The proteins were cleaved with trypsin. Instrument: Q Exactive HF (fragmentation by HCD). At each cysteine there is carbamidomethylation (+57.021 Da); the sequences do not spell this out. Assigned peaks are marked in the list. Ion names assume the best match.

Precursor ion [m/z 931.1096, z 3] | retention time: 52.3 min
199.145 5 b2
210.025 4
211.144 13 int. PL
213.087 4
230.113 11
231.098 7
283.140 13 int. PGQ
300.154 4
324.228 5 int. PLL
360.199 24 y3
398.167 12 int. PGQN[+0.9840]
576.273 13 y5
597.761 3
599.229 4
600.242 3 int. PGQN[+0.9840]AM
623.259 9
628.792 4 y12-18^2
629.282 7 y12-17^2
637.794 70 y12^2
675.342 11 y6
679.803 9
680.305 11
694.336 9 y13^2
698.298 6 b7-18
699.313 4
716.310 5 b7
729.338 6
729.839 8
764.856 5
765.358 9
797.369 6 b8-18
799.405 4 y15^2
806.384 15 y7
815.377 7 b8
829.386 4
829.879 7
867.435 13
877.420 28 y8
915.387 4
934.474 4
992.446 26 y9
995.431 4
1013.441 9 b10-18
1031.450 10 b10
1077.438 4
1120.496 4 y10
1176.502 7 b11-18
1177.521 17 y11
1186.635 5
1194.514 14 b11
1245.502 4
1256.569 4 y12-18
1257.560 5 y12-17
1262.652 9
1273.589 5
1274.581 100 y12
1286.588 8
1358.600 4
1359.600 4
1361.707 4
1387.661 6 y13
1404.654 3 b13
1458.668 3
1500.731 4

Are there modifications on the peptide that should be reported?
Yes. To be listed: deamidation on N18.

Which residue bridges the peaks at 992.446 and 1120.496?
The gap is 128.050, which matches glutamine (Q), residue mass 128.059.

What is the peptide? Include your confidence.
VVEDDGTVSEYPLLPGQN[+0.9840]AMVTDGQR
P(correct): 99%

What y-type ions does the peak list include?
y3, y5, y6, y7, y8, y9, y10, y11, y12, y13 and y15.

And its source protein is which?
DNA-directed RNA polymerase subunit beta' (rpoC2, P73334), residues 1022 to 1047.

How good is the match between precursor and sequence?
Theoretical m/z = 931.1079, thus error = +1.8 ppm.

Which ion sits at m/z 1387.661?
What appears at m/z 1387.661 is y13, namely the last 13 residues (LPGQNAMVTDGQR), charge 1+.